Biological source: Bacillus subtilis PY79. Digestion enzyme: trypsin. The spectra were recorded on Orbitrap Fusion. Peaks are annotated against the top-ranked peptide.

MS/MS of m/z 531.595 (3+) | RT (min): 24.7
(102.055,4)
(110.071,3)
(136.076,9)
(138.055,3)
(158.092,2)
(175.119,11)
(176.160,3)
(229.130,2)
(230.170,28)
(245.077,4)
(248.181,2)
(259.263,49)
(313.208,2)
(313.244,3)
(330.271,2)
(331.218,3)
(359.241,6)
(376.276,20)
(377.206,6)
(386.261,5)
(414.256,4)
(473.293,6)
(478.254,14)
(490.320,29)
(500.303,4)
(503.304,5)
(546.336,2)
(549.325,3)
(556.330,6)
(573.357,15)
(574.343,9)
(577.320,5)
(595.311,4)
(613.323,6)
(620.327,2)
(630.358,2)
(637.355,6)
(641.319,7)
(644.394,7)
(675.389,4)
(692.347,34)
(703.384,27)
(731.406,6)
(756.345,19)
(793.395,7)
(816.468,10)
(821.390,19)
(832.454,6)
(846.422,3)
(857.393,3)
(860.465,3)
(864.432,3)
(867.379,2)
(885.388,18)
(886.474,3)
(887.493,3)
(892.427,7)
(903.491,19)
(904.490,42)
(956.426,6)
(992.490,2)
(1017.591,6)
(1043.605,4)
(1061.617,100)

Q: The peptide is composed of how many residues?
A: Residue count: 9.

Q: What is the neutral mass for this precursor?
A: 1591.763 Da, obtained as 3 × (m/z − 1.00728).

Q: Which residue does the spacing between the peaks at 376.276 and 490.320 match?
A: The peaks are 114.044 apart, matching asparagine (N) with residue mass 114.043.

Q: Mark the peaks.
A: immonium E 102.055; immonium Y 136.076; intact tag 230.170; y1 376.276; b1 377.206; b2-CH4SO 414.256; y2-NH3 473.293; b2 478.254; y2 490.320; y3-CH4SO 573.357; b3-CH4SO 577.320; a3 613.323; y3-NH3 620.327; y3 637.355; b3 641.319; y4-CH4SO 644.394; b4-CH4SO 692.347; b4 756.345; b5-CH4SO 821.390; a5 857.393; b5-H2O 867.379; b5 885.388; b6-CH4SO 892.427; b6 956.426

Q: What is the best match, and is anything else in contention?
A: (tmt)-M(ox)TYDEAM(ox)NK(tmt) (confidence 0.99)

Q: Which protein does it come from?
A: Aspartate--tRNA(Asp/Asn) ligase (aspS, O32038), residues 277 to 285.